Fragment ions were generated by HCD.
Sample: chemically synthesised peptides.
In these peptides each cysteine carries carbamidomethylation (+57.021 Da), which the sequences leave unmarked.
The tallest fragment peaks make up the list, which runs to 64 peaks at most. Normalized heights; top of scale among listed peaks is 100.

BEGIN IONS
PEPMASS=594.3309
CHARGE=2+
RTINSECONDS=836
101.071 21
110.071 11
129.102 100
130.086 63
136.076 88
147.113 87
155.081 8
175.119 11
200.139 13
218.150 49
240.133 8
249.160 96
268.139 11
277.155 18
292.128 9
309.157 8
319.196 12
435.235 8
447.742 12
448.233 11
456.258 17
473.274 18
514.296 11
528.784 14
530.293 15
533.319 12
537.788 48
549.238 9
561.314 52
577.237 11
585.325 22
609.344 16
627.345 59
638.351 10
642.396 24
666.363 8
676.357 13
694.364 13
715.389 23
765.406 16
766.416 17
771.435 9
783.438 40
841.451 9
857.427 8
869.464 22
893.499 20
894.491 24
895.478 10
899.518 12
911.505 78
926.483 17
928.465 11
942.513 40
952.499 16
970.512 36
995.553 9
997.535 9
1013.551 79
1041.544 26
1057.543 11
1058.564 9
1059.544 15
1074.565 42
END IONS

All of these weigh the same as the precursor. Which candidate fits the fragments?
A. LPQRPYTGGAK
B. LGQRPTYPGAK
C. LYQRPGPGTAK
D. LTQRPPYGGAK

The answer is C. Matches (b and y ions) = 6 for A, 6 for B, 17 for C and 6 for D.

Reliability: firm
Peak identities:
Imm-Q	101.071
y_1-H2O+	129.102
y_1-NH3+	130.086
Imm-Y	136.076
y_1+	147.113
int PG	155.081
y_2-H2O+	200.139
y_2+	218.150
a_2+	249.160
b_2+	277.155
int YQ	292.128
int PGPG	309.157
y_3+	319.196
b_8++	435.235
y_9-NH3++	447.742
int YQR	448.233
y_9++	456.258
y_5+	473.274
y_10-H2O++	528.784
y_6+	530.293
a_4+	533.319
y_10++	537.788
b_4+	561.314
prec-H2O++	585.325
y_7+	627.345
b_6+	715.389
y_8-NH3+	766.416
b_8+	869.464
y_9-H2O+	893.499
y_9+	911.505
a_9+	942.513
b_9-H2O+	952.499
b_9+	970.512
a_10+	1013.551
b_10+	1041.544
y_10-NH3+	1057.543
y_10+	1074.565